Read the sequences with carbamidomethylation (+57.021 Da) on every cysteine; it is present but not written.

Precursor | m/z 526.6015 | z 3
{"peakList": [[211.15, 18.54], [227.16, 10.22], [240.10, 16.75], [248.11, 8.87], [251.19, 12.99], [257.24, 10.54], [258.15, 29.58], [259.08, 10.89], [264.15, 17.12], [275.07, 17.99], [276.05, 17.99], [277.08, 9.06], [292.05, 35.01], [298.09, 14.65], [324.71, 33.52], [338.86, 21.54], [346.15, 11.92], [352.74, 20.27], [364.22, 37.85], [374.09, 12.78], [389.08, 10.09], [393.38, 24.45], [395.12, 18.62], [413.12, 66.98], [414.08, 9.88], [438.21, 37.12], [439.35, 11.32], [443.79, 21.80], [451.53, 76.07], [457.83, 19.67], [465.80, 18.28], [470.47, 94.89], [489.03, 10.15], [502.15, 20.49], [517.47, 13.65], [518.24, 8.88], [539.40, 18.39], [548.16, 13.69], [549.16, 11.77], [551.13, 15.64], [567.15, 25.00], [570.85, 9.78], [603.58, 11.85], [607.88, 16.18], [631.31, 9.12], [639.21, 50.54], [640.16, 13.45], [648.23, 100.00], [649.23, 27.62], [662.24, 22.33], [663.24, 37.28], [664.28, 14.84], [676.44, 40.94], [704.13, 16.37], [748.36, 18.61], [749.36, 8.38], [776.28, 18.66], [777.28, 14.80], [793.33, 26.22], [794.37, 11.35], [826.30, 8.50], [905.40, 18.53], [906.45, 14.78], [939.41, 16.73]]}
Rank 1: LLHCDPGHPIYQK [almost certain, 99%]
Chemical formula: C71H108N20O19S; Theoretical neutral mass: 1576.7820 Da; Mass error: +0.4 ppm; Bond coverage: 7 of 12; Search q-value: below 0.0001; Source protein: Aminopyrimidine aminohydrolase (tenA, P25052); Order not shown by the fragments: C4-D5, P6-G7, P9-I10, Q12-K13
Fragment assignments: b2 at 227.16, y2-NH3 at 258.15, y2 at 275.07, y5++ at 324.71, b3-H2O at 346.15, b3 at 364.22, y6++ at 393.38, y3 at 438.21, y3 iso1 at 439.35, y11+++ at 451.53, b8++ at 465.80, y8++ at 470.47, b10++ at 570.85, y10++ at 607.88, y5-NH3 at 631.31, b5 at 639.21, b5 iso1 at 640.16, y5 at 648.23, y5 iso1 at 649.23, y11++ at 676.44, b7 at 793.33, b7 iso1 at 794.37, y8 at 939.41

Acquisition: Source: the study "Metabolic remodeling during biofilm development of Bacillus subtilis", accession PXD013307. The sample originates from Bacillus subtilis subsp. subtilis NCIB 3610 = ATCC 6051 = DSM 10. The sample: strain: NCIB 3610; material: pellicle biofilm cells; time: 32 h. Enzyme: trypsin. Tandem mass spectra were obtained by HCD. Fragments were measured at unit resolution, so match them within 0.5 m/z.